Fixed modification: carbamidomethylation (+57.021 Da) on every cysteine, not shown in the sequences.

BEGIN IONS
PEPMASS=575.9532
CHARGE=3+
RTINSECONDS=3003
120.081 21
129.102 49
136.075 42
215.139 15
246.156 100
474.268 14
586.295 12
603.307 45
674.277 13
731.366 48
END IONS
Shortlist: {"IEKYFNAEQELDAR": "probable"}
Monoisotopic mass: 1724.8370 Da | Precursor error: +0.5 ppm | Intensity explained: 79%
Marked peaks:
  120.08 immonium F
  136.08 immonium Y
  215.14 a2
  246.16 y2
  474.27 y4
  603.31 y5
  731.37 y6

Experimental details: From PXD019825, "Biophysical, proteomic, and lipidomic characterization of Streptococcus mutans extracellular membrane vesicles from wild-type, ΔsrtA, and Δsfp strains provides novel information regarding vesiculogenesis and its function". Taxon: Streptococcus mutans serotype C. The sample: material: cytoplasmic membrane; medium: Terleckyj defined medium; genotype: sfp deletion. The proteins had been digested by trypsin. The measurements were made on Q Exactive HF.